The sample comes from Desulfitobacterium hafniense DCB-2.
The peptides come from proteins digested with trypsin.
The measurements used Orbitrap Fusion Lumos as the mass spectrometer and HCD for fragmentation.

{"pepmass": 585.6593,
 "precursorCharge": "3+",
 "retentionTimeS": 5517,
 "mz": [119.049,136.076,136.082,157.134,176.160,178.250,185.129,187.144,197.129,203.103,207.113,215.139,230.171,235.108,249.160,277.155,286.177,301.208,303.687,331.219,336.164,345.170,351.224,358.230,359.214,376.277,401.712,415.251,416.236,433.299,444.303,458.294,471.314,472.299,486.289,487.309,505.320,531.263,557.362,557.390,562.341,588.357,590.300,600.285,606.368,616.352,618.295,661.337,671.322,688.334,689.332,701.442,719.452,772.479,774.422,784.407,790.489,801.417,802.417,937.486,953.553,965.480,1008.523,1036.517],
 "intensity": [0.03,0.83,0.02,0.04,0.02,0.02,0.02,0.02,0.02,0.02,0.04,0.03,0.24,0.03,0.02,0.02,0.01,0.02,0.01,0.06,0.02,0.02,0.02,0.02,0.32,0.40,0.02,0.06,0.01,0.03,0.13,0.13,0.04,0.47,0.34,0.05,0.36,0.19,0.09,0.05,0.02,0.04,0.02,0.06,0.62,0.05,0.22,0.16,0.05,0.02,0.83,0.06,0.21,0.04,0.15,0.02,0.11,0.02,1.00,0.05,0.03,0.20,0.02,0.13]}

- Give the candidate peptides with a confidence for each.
  #1 (+229.16)-EGDSALYALTEK(+229.16) (prob. 99%)

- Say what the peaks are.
  b6 = 802.417; imm Y = 136.076; b5 = 689.332; y3 = 606.368; y1 = 376.277; y2 = 505.320; b1 = 359.214; cleaved tag = 230.171; b4 = 618.295; y4 = 719.452; b7 = 965.480; b3 = 531.263; a5 = 661.337; a6 = 774.422; b8 = 1036.517; y5 = 790.489; b4-H2O = 600.285; a1 = 331.219; y4-H2O = 701.442; b5-H2O = 671.322; y2-H2O = 487.309; a7 = 937.486; int(YA-CO) = 207.113; int(AL-CO) = 157.134; y5-H2O = 772.479; y3-H2O = 588.357; int(LT) = 215.139; int(YA) = 235.108; y6 = 953.553; int(LT-CO) = 187.144; y4-H2O(2+) = 351.224; a4 = 590.300; int(AL) = 185.129; int(LY-CO) = 249.160; int(LY) = 277.155; int(LT-H2O) = 197.129; a8 = 1008.523; b6-H2O = 784.407; int(ALT) = 286.177; y3(2+) = 303.687; b2 = 416.236

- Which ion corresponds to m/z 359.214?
  The m/z 359.214 peak is b1, meaning the first residue (E), charge 1+.

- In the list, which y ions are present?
  y1, y2, y3, y4, y5 and y6.